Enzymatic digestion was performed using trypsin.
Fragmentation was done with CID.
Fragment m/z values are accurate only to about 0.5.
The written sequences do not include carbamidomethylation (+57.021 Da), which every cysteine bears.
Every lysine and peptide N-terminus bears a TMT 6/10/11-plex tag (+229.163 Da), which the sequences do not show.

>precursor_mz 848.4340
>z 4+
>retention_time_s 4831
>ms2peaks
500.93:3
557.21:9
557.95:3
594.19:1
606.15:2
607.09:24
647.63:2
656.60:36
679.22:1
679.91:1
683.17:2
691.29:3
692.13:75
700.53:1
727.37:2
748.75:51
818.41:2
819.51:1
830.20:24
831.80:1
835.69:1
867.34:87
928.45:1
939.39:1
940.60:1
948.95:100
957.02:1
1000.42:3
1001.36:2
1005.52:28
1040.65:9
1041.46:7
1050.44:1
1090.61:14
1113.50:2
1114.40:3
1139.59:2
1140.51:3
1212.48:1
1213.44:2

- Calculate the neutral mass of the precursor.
  3389.707 Da, which is the difference m/z − 1.00728 multiplied by 4.

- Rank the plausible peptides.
  DPEEQGDIVVALYPYDGIHPDDLSFK
Reliability: 0.99

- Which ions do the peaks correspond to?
  b7^2 500.93 | b8^2 557.21 | b9^2 607.09 | b10^2 656.60 | b11^2 692.13 | b12^2 748.75 | b13^2 830.20 | y13^2 or b6-18 867.34 | y14^2 948.95 | b7 1000.42 | b7 isotope 1001.36 | y16^2 1040.65 | b8 1113.50

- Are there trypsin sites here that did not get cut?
  There are none.

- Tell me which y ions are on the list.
  y14 and y16.

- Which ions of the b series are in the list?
  b7, b8, b9, b10, b11, b12 and b13.